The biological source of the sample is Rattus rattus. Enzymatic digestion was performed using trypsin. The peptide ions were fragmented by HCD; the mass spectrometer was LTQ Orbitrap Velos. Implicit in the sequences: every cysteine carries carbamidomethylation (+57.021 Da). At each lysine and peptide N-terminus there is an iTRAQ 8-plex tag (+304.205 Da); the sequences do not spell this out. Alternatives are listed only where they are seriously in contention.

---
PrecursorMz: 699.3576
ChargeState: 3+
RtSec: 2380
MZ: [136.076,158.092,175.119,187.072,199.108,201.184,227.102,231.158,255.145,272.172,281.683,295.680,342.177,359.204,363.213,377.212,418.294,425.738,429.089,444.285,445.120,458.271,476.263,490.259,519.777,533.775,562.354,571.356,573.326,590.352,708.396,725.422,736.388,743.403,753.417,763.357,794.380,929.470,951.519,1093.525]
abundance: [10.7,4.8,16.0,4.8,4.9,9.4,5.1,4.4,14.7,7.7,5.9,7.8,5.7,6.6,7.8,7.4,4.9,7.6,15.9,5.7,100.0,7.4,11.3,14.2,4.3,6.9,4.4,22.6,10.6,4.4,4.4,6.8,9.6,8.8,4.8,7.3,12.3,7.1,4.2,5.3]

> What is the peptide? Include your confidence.
REYPESTGEGDLVSPR, very high

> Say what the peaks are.
175.12 = y1; 272.17 = y2; 359.20 = y3; 458.27 = y4; 571.36 = y5; 743.40 = y7; 929.47 = y9; 231.16 = b1^2+; 590.35 = b2; 295.68 = b2^2+; 753.42 = b3; 377.21 = b3^2+; 425.74 = b4^2+; 490.26 = b5^2+; 533.78 = b6^2+; 763.36 = b11^2+; 158.09 = y1-NH3; 255.15 = y2-NH3; 342.18 = y3-NH3; 573.33 = b2-NH3; 736.39 = b3-NH3; 562.35 = a2; 725.42 = a3; 187.07 = GE internal; 199.11 = PE-CO internal; 227.10 = PE internal; 136.08 = immonium Y

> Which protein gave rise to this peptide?
G protein-regulated inducer of neurite outgrowth 1 (Gprin1, A0A8I6AJM0, Rattus norvegicus), residues 208 to 223.

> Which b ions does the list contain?
b1, b2, b3, b4, b5, b6 and b11.